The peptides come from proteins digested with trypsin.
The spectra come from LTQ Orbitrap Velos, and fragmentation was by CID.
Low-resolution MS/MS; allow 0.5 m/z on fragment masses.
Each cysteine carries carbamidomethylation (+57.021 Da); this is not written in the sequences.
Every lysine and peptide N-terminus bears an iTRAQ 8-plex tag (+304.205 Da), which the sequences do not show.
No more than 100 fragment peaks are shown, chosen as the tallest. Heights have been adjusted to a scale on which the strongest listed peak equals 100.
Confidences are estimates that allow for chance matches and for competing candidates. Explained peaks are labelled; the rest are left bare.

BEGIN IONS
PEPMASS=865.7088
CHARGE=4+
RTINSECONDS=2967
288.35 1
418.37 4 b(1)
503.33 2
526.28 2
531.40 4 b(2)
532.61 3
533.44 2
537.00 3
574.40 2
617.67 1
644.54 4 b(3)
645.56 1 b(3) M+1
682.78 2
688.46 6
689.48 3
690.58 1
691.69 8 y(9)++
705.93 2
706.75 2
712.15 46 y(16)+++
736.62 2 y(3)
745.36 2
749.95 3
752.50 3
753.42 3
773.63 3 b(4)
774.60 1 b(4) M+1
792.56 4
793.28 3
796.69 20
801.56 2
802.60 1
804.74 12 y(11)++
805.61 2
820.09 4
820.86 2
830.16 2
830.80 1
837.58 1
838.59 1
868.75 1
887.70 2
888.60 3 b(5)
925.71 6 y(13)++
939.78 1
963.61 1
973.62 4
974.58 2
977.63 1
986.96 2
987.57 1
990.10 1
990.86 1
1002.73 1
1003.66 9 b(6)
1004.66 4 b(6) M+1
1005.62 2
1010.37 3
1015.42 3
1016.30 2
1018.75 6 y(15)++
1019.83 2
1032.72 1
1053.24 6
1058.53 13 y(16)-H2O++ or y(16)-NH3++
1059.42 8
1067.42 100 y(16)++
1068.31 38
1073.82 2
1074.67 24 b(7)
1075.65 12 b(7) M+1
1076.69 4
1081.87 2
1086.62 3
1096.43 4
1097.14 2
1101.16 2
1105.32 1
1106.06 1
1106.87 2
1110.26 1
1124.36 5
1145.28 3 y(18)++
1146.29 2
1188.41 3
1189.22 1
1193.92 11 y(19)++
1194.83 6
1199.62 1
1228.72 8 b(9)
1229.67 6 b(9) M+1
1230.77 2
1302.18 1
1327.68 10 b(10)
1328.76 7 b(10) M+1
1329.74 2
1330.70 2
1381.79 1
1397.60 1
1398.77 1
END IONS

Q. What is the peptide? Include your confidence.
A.
1) ILLEDDAPGVPGEIEPEPGYRGDREK [very strong]

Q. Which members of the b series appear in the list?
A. b1, b2, b3, b4, b5, b6, b7, b9 and b10.

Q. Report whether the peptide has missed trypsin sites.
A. Yes; the enzyme missed 2, after R21 and R24.

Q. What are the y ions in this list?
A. y3, y9, y11, y13, y15, y16, y18 and y19.